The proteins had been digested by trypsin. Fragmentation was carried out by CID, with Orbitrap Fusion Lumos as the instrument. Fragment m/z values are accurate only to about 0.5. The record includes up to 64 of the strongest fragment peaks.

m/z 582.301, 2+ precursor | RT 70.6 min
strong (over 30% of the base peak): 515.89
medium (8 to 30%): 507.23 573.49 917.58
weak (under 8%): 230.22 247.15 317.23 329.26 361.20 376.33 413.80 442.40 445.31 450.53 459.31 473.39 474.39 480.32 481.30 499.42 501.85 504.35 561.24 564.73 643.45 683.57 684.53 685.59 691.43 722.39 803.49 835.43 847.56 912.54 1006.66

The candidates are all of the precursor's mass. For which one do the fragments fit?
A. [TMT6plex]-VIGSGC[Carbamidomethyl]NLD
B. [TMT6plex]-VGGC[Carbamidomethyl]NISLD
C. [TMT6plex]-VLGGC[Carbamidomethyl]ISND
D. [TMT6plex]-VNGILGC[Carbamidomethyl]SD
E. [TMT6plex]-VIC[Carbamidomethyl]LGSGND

Choose A, [TMT6plex]-VIGSGC[Carbamidomethyl]NLD.

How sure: confident
Matched peaks:
247.15: y2
361.20: y3
722.39: y7
835.43: y8
329.26: b1
442.40: b2
643.45: b5
803.49: b6
917.58: b7
573.49: p-H2O++